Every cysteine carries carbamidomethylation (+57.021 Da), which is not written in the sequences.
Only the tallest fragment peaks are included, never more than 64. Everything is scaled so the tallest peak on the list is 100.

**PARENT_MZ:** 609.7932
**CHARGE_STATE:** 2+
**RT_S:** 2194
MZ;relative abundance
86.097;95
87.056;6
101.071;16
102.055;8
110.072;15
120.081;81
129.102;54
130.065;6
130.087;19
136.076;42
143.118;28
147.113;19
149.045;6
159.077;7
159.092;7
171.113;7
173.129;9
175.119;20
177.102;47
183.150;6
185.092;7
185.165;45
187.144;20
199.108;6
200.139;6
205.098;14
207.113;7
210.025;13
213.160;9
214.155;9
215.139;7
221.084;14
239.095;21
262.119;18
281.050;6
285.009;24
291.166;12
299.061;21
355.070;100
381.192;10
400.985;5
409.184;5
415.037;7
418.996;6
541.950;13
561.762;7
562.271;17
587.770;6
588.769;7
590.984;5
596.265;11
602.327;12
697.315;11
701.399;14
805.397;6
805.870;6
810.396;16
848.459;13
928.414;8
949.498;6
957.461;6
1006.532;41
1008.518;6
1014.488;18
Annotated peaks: 86.097 -> immonium L/I, 120.081 -> immonium F, 129.102 -> y_1-H2O, 130.087 -> y_1-NH3, 147.113 -> y_1, 177.102 -> a_2, 205.098 -> b_2, 262.119 -> b_3, 291.166 -> y_3, 381.192 -> a_4, 409.184 -> b_4, 596.265 -> y_6, 697.315 -> y_7, 810.396 -> y_8, 928.414 -> b_9, 957.461 -> y_9, 1014.488 -> y_10
Proposed peptides:
1. GFGFITPADGSK, carrying a sodium ion in place of a proton (+21.982 Da) at an undetermined site (confidence 0.90)
Neutral mass: 1217.572 Da

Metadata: The protease here was trypsin. The mass spectrometer used was Q Exactive HF, with HCD as the fragmentation method.